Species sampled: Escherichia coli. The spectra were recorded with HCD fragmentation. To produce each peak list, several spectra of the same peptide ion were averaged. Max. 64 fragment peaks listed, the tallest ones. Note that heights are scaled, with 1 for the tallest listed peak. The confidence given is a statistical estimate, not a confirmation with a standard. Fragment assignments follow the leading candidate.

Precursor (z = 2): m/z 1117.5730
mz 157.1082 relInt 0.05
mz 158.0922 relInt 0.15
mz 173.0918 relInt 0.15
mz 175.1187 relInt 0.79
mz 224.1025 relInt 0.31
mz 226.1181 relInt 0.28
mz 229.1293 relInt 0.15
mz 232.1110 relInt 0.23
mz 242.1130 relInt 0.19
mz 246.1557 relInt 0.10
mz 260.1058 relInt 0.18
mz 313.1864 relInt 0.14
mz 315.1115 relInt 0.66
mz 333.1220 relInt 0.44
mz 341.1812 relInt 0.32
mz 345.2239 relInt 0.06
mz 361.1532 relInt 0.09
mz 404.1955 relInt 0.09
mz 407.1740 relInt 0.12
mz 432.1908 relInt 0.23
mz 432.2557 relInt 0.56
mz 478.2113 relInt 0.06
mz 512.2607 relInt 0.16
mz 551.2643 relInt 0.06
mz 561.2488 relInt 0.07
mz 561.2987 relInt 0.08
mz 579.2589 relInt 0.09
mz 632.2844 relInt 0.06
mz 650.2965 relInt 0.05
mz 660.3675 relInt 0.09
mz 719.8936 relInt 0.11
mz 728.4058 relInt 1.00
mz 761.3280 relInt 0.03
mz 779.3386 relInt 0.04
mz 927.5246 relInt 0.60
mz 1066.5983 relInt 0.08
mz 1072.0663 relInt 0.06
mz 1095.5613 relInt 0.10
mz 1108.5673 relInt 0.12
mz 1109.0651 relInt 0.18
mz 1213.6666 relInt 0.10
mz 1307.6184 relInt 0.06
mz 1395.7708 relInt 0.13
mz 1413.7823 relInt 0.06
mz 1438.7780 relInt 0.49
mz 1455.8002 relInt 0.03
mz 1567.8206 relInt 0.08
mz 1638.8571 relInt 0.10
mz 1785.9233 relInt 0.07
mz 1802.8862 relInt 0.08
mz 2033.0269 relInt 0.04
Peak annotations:
175.1187,y1
246.1557,y2
345.2239,y3
432.2557,y4
561.2987,y5
660.3675,y6
927.5246,y9
1455.8002,y13
728.4058,y13^2
173.0918,b2
333.1220,b3
432.1908,b4
579.2589,b5
650.2965,b6
779.3386,b7
1307.6184,b11
1802.8862,b16
157.1082,y1-H2O
158.0922,y1-NH3
229.1293,y2-NH3
1066.5983,y10-NH3
1213.6666,y11-NH3
1438.7780,y13-NH3
719.8936,y13-NH3^2
1567.8206,y14-NH3
1638.8571,y15-NH3
315.1115,b3-H2O
561.2488,b5-H2O
632.2844,b6-H2O
761.3280,b7-H2O
404.1955,a4
551.2643,a5
1108.5673,parent-H2O^2
1109.0651,parent-NH3^2
226.1181,int(PQ)
232.1110,int(C(cam)V-CO)
260.1058,int(C(cam)V)
361.1532,int(TC(cam)V)
407.1740,int(C(cam)VF)
478.2113,int(C(cam)VFA)
Top candidate: ATC(cam)VFAEPQFRPAVVESVAR (high)
Mods: carbamidomethylation on C3; Intensity explained: 84%; Backbone bonds with an ion: 13 of 19; Protein: High-affinity zinc uptake system protein ZnuA (znuA, P39172); Location: 250-269; Taxon: Escherichia coli; Order taken from the database: A1-T2, P8-R11, P12-V14